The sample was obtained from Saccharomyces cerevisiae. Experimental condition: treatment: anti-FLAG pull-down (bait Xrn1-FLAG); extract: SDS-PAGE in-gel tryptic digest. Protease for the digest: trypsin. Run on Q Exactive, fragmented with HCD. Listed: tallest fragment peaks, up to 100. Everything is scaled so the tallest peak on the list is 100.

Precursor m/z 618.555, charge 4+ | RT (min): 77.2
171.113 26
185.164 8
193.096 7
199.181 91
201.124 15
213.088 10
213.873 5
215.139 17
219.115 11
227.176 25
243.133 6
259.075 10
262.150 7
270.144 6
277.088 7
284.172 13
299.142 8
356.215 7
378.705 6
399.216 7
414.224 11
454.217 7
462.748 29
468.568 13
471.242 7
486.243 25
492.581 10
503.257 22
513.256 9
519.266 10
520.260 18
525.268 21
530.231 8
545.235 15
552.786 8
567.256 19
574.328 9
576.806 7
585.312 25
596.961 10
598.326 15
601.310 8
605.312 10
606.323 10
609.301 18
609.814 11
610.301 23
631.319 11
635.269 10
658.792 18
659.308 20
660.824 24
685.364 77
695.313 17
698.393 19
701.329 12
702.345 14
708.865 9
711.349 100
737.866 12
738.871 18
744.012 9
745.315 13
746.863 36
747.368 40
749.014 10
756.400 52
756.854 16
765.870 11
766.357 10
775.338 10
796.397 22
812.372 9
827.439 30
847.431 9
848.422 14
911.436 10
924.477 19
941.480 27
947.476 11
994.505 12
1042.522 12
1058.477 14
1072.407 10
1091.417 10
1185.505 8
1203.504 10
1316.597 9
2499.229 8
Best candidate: LIEM[Oxidation]VYDHSPDITNAASSNLHK - 99%
Mods: oxidation on M4
Formula: C106H167N29O37S
Matched intensity: 37%
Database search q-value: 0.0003
Species: Saccharomyces cerevisiae
Observed mass: 2470.191 Da
Assigned peaks: 199.181 is a2, 227.176 is b2, 284.172 is y2, 356.215 is b3, 378.705 is y7(2+), 414.224 is y8(2+), 471.242 is y9(2+), 503.257 is b4, 513.256 is y10-NH3(2+), 598.326 is y5, 658.792 is b11(2+), 685.364 is y6, 747.368 is b6-H2O, 749.014 is y20(3+), 756.400 is y7, 756.854 is b13-H2O(2+), 765.870 is b13(2+), 796.397 is y15(2+), 827.439 is y8, 941.480 is y9, 1042.522 is y10, 1058.477 is y19(2+), 1316.597 is b11